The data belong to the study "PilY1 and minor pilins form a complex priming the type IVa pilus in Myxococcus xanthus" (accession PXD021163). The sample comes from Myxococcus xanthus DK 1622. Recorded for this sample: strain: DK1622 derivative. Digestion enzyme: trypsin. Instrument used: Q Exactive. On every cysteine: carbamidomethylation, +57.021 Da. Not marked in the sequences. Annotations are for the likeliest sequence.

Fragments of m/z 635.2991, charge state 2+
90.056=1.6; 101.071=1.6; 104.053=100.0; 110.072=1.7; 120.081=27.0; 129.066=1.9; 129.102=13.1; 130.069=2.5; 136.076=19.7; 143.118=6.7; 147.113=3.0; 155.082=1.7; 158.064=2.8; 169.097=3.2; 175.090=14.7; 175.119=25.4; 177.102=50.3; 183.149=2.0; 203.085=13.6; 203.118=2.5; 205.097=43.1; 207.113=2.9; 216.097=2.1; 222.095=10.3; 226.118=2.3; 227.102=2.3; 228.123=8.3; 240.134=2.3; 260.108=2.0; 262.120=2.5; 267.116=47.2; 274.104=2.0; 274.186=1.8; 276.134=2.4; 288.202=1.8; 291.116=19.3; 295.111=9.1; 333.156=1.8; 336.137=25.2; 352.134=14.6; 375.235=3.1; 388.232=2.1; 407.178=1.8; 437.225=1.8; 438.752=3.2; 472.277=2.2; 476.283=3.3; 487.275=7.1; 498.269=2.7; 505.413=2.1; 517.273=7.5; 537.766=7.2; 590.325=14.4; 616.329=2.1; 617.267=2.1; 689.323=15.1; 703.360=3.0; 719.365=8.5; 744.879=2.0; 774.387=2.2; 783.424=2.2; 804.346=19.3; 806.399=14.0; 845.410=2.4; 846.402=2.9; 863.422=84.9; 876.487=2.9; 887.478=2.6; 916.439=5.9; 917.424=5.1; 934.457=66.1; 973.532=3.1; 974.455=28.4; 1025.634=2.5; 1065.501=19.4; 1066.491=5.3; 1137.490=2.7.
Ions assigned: 175.119 [y1 +R], 288.202 [y2 +L], 375.235 [y3 +S], 476.283 [y4 +T], 590.325 [y5 +N], 719.365 [y6 +E], 806.399 [y7 +S], 863.422 [y8 +G], 934.457 [y9 +A], 1065.501 [y10 +M], 205.097 [b2 +GF], 336.137 [b3 +M], 407.178 [b4 +A], 845.410 [y8-H2O], 846.402 [y8-NH3], 916.439 [y9-H2O], 917.424 [y9-NH3], 177.102 [a2], 101.071 [int. AG-CO], 129.066 [int. AG], 175.090 [int. MA-CO], 203.085 [int. MA], 216.097 [int. NT], 260.108 [int. MAG], 274.104 [int. GSE], 104.053 [M immonium], 120.081 [F immonium]
Peptide: GFMAGSENTSLR
Assignment confidence: 0.99
Runners-up: none in contention
Backbone bonds with an ion: 10 of 11; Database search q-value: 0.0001; Protein's organism: Myxococcus xanthus; Measured neutral mass: 1268.584 Da; Order taken from the database: G1-F2